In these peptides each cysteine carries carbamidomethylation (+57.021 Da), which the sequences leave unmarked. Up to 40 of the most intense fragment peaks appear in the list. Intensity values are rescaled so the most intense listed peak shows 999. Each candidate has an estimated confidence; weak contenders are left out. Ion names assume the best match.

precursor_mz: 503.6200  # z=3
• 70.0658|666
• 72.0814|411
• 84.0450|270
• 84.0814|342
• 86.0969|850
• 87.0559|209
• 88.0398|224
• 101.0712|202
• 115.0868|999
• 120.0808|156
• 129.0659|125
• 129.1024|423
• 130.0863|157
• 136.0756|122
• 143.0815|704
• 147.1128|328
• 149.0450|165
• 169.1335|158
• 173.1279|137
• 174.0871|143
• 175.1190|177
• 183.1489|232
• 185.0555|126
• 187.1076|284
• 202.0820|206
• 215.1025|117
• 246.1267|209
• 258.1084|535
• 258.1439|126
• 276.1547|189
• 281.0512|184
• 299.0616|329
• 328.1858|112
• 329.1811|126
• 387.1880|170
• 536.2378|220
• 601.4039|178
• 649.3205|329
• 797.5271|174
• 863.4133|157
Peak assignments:
y(1) +K	147.1128
y(5)	601.4039
y(7) +PV	797.5271
b(2) +NS	202.0820
y(1)-H2O	129.1024
y(1)-NH3	130.0863
b(2)-NH3	185.0555
a(1)	87.0559
a(2)	174.0871
imm P	70.0658
imm V	72.0814
imm Q-NH3	84.0450
imm K-NH3	84.0814
imm L/I	86.0969
imm D	88.0398
imm Q	101.0712
Proposed sequence: NSDPIGQPVIVNKK, 0.90
Theoretical neutral mass: 1507.8358 Da
Precursor mass error: +1.5 ppm
Matched intensity: 45%
Cleavages seen: 4 of 13
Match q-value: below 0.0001
Order not shown by the fragments: N1-S2, D3-Q7, P8-V9, I10-K13
Looks chimeric with: AADVLMEEK (2+), giving b(2) 143.0815, b(3) 258.1084, y(2) 276.1547, y(4) 536.2378, y(5) 649.3205, y(7) 863.4133

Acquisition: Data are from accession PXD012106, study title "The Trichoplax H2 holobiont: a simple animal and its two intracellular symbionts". organism=Trichoplax sp. H2. The sample: material: whole animals. The enzyme used for digestion was trypsin. For these measurements the instrument was Q Exactive and fragmentation was done by HCD.